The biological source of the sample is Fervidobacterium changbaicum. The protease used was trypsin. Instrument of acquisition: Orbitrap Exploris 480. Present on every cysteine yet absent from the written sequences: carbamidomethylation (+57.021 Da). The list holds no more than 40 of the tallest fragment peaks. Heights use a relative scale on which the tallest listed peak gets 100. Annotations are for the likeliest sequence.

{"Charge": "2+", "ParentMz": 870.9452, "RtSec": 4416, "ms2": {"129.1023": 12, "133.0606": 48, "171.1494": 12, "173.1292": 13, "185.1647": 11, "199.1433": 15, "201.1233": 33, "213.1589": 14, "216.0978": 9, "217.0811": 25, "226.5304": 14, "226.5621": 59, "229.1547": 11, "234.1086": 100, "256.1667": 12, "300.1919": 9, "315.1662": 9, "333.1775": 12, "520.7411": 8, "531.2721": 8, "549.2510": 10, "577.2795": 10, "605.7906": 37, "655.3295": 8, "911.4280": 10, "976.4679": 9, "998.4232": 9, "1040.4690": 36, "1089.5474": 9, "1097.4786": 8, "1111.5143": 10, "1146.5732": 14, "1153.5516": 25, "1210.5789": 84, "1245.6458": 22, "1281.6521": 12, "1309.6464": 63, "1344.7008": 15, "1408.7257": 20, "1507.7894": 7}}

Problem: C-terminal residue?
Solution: N, asparagine.

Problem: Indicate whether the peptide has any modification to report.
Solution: Yes, the peptide is modified: oxidation on M7.

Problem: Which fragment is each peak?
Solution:
y1: 133.0606
int VV-CO: 171.1494
int VT-CO: 173.1292
a2: 185.1647
int VV: 199.1433
int VT: 201.1233
b2: 213.1589
y2-H2O: 216.0978
y2-NH3: 217.0811
y2: 234.1086
int GVV: 256.1667
int VVT: 300.1919
y3-H2O: 315.1662
y3: 333.1775
b9^2+: 520.7411
b10^2+: 577.2795
b11^2+: 605.7906
b12^2+: 655.3295
b8: 911.4280
b9-CH4SO: 976.4679
b9: 1040.4690
b11-CH4SO: 1146.5732
b10: 1153.5516
b11: 1210.5789
b12-CH4SO: 1245.6458
a12: 1281.6521
b12: 1309.6464
b13: 1408.7257
b14: 1507.7894

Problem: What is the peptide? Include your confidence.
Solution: VLLDAHM(+15.99)DEIGVVVTN
Confidence: 0.99
Other possibilities: nothing close

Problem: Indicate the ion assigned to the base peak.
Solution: You are looking at y2 at m/z 234.1086, which corresponds to the last 2 residues (TN), charge 1+.